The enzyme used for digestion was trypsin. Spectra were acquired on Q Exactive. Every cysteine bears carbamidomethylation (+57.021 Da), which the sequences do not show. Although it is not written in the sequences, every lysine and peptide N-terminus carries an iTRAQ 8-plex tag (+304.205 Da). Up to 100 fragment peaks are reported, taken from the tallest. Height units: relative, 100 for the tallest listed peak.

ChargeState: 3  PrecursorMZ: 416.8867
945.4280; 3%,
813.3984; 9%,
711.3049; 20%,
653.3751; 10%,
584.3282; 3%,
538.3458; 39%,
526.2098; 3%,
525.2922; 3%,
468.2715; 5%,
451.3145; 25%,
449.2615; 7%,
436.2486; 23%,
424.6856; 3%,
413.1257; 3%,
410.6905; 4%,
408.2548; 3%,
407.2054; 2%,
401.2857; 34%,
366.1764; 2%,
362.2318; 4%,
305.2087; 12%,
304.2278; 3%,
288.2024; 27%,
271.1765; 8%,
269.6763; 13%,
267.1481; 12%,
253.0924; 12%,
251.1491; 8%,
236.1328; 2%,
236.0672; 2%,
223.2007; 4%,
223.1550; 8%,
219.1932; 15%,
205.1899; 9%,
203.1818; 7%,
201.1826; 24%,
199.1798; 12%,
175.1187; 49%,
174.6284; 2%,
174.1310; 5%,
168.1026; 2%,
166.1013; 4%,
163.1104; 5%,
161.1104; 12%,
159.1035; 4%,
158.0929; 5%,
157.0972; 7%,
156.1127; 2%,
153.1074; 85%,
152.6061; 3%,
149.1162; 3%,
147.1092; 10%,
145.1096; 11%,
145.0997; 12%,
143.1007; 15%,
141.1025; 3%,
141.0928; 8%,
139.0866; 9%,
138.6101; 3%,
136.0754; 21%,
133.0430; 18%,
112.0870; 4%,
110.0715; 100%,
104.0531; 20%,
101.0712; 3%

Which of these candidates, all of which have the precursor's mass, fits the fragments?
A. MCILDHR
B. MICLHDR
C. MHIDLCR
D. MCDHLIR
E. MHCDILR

Choose D, MCDHLIR. The matched b and y ions number 5 for A, 4 for B, 4 for C, 11 for D and 7 for E.

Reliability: 0.99
Peak identities:
immonium M	104.0531
immonium H	110.0715
immonium R-NH3	112.0870
immonium C(cam)	133.0430
y1-NH3+	158.0929
y1+	175.1187
int HL-CO	223.1550
int HL	251.1491
int DH	253.0924
y4++	269.6763
y2-NH3+	271.1765
y2+	288.2024
int DHL	366.1764
y3+	401.2857
y6++	407.2054
a1+	408.2548
int CDH	413.1257
b4++	424.6856
b1+	436.2486
int CDHL	526.2098
y4+	538.3458
y5+	653.3751
b3+	711.3049
y6+	813.3984